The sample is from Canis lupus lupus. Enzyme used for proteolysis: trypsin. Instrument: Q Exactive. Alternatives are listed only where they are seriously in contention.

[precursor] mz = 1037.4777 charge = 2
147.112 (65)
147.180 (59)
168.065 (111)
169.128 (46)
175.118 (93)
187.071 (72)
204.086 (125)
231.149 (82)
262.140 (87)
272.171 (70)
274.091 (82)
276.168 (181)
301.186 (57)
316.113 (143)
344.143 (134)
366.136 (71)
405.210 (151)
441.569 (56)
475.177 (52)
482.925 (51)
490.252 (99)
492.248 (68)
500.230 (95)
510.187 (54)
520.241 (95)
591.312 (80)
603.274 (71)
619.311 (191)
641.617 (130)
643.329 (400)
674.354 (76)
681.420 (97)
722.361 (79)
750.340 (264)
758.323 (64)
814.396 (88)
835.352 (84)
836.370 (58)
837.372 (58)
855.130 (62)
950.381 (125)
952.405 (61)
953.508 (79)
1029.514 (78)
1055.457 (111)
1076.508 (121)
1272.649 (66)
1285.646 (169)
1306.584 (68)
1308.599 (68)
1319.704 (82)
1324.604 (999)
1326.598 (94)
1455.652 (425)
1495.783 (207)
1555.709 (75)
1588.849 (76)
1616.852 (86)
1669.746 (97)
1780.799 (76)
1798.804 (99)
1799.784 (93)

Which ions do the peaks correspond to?
y_1 147.112, y_2 262.140, y_4 490.252, y_8 1055.457, y_11 1324.604, y_12 1455.652, y_14 1669.746, y_15 1798.804, b_2 276.168, b_3 405.210, b_4 520.241, b_5 619.311, b_6 750.340, y_11-H2O 1306.584, y_15-H2O 1780.799, a_4 492.248, a_5 591.312, EDV internal 344.143

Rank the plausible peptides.
FKEDVMPATYC[Carbamidomethyl]EIDLDK 99%

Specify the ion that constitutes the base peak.
m/z 1324.604: y_11, the last 11 residues (PATYCEIDLDK), charge 1+.